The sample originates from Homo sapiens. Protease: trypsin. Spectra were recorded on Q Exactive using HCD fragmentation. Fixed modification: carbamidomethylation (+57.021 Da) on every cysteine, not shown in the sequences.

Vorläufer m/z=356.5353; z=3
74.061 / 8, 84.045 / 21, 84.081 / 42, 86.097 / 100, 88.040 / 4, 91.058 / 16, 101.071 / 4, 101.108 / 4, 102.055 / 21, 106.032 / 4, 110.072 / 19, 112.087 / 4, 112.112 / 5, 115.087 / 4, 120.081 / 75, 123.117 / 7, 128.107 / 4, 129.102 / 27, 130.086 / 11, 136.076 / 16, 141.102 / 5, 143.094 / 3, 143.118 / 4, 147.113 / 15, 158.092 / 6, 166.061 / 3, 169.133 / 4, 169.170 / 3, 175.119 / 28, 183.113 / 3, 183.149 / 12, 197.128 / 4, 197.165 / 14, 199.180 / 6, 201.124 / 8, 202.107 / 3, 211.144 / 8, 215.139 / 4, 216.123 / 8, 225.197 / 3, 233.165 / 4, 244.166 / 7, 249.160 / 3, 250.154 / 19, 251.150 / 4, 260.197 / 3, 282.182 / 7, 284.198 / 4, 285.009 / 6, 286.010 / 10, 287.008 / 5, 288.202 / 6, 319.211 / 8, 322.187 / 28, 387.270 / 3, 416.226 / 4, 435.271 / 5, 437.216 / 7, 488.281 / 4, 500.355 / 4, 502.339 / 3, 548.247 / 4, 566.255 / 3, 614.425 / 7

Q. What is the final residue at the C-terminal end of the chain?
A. That is arginine (R).

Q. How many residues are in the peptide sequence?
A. Its length is 8 residues.

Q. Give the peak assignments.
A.
175.119	y1 +R
322.187	y2 +F
437.216	y3 +D
566.255	y4 +E
502.339	b4
158.092	y1-NH3
548.247	y4-H2O
169.133	b3-H2O(2+)
101.108	a1
84.045	imm. E-H2O
84.081	imm. K-NH3
86.097	imm. L/I
88.040	imm. D
102.055	imm. E
112.087	imm. R-NH3
120.081	imm. F

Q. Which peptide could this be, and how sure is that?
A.
1. KILFEDFR - 98%

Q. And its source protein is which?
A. Prolyl 3-hydroxylase OGFOD1 (OGFOD1, Q8N543), residues 117 to 124.

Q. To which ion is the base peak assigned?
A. At m/z 86.097: imm. L/I, corresponding to the immonium ion of leucine or isoleucine.